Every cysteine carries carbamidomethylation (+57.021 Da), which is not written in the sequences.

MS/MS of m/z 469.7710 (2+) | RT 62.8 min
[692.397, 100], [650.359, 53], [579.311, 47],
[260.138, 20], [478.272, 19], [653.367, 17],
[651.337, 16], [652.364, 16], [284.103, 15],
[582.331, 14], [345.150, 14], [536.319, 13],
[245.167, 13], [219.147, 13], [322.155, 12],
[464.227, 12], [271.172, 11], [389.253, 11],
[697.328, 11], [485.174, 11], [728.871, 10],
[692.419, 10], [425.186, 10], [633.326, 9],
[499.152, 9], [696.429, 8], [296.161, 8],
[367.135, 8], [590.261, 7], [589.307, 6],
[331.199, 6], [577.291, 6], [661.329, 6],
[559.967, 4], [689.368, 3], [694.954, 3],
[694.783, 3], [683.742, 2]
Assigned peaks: 331.199 (y(3)) | 478.272 (y(4)) | 579.311 (y(5)) | 692.397 (y(6)) | 219.147 (a(2))
First choice: FVITFSPK [99%]
Modifications: none | Calculated monoisotopic mass: 937.5273 Da | Precursor mass error: +0.2 ppm | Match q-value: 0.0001 | Protein: Aminopeptidase (SAMN05444388_11423, A0A1M5UJM0) | Location: 910-917 | Protein's organism: Flavobacterium johnsoniae | Precursor neutral mass: 937.527 Da | Order taken from the database: F1-V2, S6-K8

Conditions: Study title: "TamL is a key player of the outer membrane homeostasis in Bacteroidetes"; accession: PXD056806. The sample was sourced from Flavobacterium johnsoniae. Experimental condition: medium: CYE medium. The digestion used trypsin. Measurements were performed with timsTOF Pro as the instrument.